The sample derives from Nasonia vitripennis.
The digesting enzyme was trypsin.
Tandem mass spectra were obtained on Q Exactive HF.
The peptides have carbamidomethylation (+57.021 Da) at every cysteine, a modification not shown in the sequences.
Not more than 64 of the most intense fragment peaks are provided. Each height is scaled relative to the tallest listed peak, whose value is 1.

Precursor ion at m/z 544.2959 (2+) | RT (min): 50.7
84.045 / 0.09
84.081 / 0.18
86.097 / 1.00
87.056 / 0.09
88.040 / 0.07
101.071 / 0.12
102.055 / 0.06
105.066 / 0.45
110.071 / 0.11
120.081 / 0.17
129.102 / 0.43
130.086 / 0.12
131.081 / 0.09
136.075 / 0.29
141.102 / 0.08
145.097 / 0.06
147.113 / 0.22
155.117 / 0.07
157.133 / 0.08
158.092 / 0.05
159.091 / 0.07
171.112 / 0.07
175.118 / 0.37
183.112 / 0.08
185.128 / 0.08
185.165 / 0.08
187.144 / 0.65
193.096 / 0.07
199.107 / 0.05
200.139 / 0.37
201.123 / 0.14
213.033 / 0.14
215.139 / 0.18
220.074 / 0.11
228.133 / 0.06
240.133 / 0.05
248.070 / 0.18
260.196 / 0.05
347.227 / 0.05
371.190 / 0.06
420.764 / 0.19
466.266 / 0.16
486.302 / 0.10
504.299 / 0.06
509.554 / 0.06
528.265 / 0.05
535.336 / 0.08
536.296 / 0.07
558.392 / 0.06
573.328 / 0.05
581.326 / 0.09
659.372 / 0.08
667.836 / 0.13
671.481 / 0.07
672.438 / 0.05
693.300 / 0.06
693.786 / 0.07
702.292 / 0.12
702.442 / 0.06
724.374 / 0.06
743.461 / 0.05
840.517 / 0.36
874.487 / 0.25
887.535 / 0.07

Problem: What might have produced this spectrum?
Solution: SCPAAVELLK
Confidence in the match: very high, 99%

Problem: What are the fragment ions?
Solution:
147.113 → y1 +K
260.196 → y2 +L
743.461 → y7
840.517 → y8 +P
420.764 → y8++
248.070 → b2 +SC
129.102 → y1-H2O
130.086 → y1-NH3
220.074 → a2
240.133 → internal PAA
371.190 → internal AAVE
581.326 → internal PAAVEL
84.045 → Imm-E-H2O
84.081 → Imm-K-NH3
86.097 → Imm-L/I
102.055 → Imm-E